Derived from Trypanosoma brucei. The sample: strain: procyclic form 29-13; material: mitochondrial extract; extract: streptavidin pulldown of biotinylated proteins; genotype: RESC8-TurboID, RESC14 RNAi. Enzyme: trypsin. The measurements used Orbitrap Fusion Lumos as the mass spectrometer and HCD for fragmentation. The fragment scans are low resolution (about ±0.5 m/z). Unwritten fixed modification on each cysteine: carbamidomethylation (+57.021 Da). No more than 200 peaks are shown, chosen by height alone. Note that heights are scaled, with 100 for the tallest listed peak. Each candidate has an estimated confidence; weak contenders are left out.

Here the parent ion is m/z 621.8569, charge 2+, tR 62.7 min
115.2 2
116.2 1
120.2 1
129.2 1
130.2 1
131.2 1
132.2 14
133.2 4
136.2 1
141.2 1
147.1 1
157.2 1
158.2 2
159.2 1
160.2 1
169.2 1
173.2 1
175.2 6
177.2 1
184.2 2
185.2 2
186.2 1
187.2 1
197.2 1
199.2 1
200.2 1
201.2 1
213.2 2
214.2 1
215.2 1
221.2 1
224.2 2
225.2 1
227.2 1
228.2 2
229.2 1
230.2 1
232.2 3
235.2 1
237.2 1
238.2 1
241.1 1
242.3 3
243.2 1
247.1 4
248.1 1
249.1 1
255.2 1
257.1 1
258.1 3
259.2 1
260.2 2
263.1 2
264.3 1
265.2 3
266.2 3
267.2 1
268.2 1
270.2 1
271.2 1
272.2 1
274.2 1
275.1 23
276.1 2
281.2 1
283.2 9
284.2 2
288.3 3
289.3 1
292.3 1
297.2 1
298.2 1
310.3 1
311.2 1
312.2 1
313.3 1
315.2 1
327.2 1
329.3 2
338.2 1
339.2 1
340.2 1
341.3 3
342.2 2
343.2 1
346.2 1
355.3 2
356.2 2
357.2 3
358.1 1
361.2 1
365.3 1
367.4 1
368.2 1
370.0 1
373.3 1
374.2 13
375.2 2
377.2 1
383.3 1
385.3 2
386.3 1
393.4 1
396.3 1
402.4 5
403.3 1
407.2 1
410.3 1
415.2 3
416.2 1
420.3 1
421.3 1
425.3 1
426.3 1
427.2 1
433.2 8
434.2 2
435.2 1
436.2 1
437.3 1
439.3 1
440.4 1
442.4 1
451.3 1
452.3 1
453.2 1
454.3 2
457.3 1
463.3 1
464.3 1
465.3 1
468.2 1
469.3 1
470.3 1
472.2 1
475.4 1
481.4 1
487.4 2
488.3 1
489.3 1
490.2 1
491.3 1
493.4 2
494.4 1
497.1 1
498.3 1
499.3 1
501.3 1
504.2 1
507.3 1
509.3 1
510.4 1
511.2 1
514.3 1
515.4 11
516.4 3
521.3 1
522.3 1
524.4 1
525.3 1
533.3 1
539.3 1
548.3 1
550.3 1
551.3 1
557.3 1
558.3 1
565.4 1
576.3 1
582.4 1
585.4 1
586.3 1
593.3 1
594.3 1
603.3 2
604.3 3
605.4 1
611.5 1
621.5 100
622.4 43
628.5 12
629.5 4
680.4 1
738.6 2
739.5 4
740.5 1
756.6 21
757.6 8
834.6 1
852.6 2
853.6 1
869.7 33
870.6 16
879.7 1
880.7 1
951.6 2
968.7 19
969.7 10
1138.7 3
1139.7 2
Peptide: NCVLQILNLR
Reliability: 99%
Mass error: +6.3 ppm | Backbone bonds with an ion: 8 of 9 | From protein: Paraflagellar rod component (Tb10.6k15.0810, Q38A18) | Residues: 709-718 | Species: Trypanosoma brucei | Observed mass: 1241.699 Da
Peaks accounted for: 175.2 (y_1); 247.1 (a_2); 258.1 (b_2-NH3); 275.1 (b_2); 288.3 (y_2); 346.2 (a_3); 357.2 (b_3-NH3); 358.1 (b_3-NH3 isotope); 374.2 (b_3); 375.2 (b_3 isotope); 402.4 (y_3); 403.3 (y_3 isotope); 470.3 (b_4-NH3); 487.4 (b_4); 488.3 (b_4 isotope); 515.4 (y_4); 516.4 (y_4 isotope); 628.5 (y_5); 629.5 (y_5 isotope); 739.5 (y_6-NH3); 740.5 (y_6-NH3 isotope); 756.6 (y_6); 757.6 (y_6 isotope); 869.7 (y_7); 870.6 (y_7 isotope); 968.7 (y_8); 969.7 (y_8 isotope)